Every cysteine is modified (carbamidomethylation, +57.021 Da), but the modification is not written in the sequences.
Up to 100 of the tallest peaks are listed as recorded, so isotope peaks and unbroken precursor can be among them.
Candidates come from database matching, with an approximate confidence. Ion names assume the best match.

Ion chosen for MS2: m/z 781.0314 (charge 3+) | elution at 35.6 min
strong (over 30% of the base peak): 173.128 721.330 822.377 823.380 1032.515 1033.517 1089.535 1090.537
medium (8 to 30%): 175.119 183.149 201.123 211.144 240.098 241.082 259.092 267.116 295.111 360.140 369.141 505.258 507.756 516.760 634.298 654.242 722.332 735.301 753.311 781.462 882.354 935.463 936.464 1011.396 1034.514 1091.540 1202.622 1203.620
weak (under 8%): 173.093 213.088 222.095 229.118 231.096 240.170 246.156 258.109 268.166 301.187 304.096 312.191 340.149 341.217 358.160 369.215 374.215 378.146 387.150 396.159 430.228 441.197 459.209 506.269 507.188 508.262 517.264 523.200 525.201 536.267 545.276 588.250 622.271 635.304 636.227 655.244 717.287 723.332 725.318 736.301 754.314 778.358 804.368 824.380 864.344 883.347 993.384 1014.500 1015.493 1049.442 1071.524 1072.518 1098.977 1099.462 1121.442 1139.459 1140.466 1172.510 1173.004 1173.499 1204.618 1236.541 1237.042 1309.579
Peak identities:
mz,ion
175.119,y1 +R
246.156,y2 +A
374.215,y3 +Q
505.258,y4 +M
634.298,y5 +E
721.330,y6 +S
822.377,y7 +T
935.463,y8 +L
1032.515,y9 +P
516.760,y9++
1089.535,y10 +G
545.276,y10++
1202.622,y11 +L
295.111,b2 +MY
396.159,b3 +T
525.201,b4 +E
654.242,b5 +E
753.311,b6 +V
882.354,b7 +E
1011.396,b8 +E
1139.459,b9 +Q
804.368,y7-H2O
1014.500,y9-H2O
1015.493,y9-NH3
507.756,y9-H2O++
1071.524,y10-H2O
536.267,y10-H2O++
378.146,b3-H2O
507.188,b4-H2O
636.227,b5-H2O
735.301,b6-H2O
864.344,b7-H2O
993.384,b8-H2O
1121.442,b9-H2O
267.116,a2
725.318,a6
183.149,internal PL-CO
201.123,internal EV-CO
211.144,internal PL
213.088,internal TE-H2O
229.118,internal EV
231.096,internal TE
240.098,internal EQ-H2O
241.082,internal EE-H2O
258.109,internal EQ
259.092,internal EE
268.166,internal LGP
312.191,internal PLT
340.149,internal EEV-H2O
358.160,internal EEV
360.140,internal TEE
369.141,internal EEQ-H2O
369.215,internal GPLT
387.150,internal EEQ
459.209,internal TEEV
523.200,internal YTEE
508.262,y9-H2O++ 13C
517.264,y9++ 13C
635.304,y5 13C
655.244,b5 13C
722.332,y6 13C
723.332,y6 13C2
736.301,b6-H2O 13C
754.314,b6 13C
823.380,y7 13C
824.380,y7 13C2
936.464,y8 13C
1033.517,y9 13C
1034.514,y9 13C2
1072.518,y10-H2O 13C
1090.537,y10 13C
1091.540,y10 13C2
1140.466,b9 13C
1203.620,y11 13C
1204.618,y11 13C2
Call: MYTEEVEEQLGPLTSEMQAR
Confidence in the match: 0.99
Molecular formula: C98H157N25O37S2; Mass error: +4.7 ppm; Matched intensity: 88%; Bonds covered: 18 of 19; Stretches of unproven order: M1-Y2

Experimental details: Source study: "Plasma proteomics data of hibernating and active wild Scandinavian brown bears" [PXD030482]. Species sampled: Ursus arctos arctos. The digest was prepared with trypsin. For these measurements the instrument was Q Exactive HF and fragmentation was done by HCD.